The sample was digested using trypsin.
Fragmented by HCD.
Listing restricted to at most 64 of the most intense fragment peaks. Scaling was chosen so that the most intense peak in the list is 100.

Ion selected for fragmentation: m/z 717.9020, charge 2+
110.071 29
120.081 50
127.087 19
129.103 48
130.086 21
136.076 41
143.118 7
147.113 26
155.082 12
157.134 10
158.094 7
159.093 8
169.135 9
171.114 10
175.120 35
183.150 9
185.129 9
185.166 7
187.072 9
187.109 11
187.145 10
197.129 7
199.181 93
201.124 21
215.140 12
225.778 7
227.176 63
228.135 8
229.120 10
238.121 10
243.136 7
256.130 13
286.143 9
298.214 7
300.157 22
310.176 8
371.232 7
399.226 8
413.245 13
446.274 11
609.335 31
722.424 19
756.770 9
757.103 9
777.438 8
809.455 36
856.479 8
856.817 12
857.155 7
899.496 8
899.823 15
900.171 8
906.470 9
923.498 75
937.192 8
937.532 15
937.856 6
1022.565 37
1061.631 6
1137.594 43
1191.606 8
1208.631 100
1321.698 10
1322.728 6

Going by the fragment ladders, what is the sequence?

Precursor neutral mass is 1433.789 Da (m/z 717.9020, charge state 2+).

Reading from the C-terminal end, the y series starts at water plus a proton (19.018):
y1 175.120: +156.102 = R
y? 446.274: +271.154 = a gap (residues unknown)
y? 609.335: +163.061 = Y
y? 722.424: +113.089 = L/I
y? 809.455: +87.031 = S
y? 923.498: +114.043 = N
y? 1022.565: +99.067 = V
y? 1137.594: +115.029 = D
y? 1208.631: +71.037 = A
From the last y ion to the intact peptide (MH+): 226.17 = tentatively L/I + L/I

From the N-terminus, the b series, with one proton (1.007) as its origin:
b2 227.176: +226.169 = tentatively L/I + L/I
b3 298.214: +71.038 = A
b4 413.245: +115.031 = D

Partial sequence: [gap 226.169]ADVNSLY[gap 271.154]R. Mass does not tell L from I, so L stands for either.

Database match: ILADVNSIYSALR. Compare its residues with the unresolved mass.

IL accounts for the 226.169 gap (calc. 226.168).
SAL accounts for the 271.154 gap (calc. 271.153).
Whole peptide: calculated 1433.788 Da, measured 1433.789.

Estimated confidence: 99%
Annotated peaks: 136.076 is imm. Y, 157.134 is internal LA-CO, 158.094 is y1-NH3, 175.120 is y1, 185.129 is internal LA, 187.072 is internal AD, 199.181 is a2, 201.124 is internal SI, 227.176 is b2, 286.143 is internal ADV, 298.214 is b3, 300.157 is internal LAD, 399.226 is internal LADV, 413.245 is b4, 446.274 is y4, 609.335 is y5, 722.424 is y6, 809.455 is y7, 906.470 is y8-NH3, 923.498 is y8, 1022.565 is y9, 1137.594 is y10, 1191.606 is y11-NH3, 1208.631 is y11